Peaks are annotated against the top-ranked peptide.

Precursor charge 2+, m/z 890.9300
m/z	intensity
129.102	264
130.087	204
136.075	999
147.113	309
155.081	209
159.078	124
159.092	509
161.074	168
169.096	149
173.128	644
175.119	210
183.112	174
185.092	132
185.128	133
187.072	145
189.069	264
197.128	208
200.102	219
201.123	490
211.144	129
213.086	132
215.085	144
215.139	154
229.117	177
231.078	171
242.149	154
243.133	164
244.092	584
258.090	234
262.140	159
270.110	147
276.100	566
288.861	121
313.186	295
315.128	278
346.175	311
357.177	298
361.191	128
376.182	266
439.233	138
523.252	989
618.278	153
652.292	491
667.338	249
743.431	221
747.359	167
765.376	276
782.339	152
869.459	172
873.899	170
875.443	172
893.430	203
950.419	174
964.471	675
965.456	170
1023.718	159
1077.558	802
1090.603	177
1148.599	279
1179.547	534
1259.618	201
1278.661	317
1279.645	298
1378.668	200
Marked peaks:
y1 +K 147.113
y2 +D 262.140
y3 +N 376.182
y4 +F 523.252
y5 +E 652.292
y6 +L 765.376
y7 +Q 893.430
y8 +A 964.471
y9 +L 1077.558
y10 +A 1148.599
b2 +GM 189.069
b3 +S 276.100
y1-18 129.102
y1-17 130.087
y6-18 747.359
y11-17 1259.618
b3-18 258.090
a2 161.074
int. QAL 313.186
int. DQA 315.128
int. IDQ 357.177
Ranking:
  GMSIDQALAQLEFNDK via the M+1 peak [90%]
Mods: none
Share of listed intensity explained: 42%
Protein: Large ribosomal subunit protein uL22m (MRPL22, Q9NWU5)
Position in protein: 90-105
Protein's organism: Homo sapiens

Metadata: Sample species: Homo sapiens. Experimental condition: material: colon mucosa biopsy (sigmoid); clinical group: healthy control; method: nanoLC C18, Q Exactive Plus, positive DDA, label-free. The peptides come from proteins digested with trypsin. The method of fragmentation was HCD.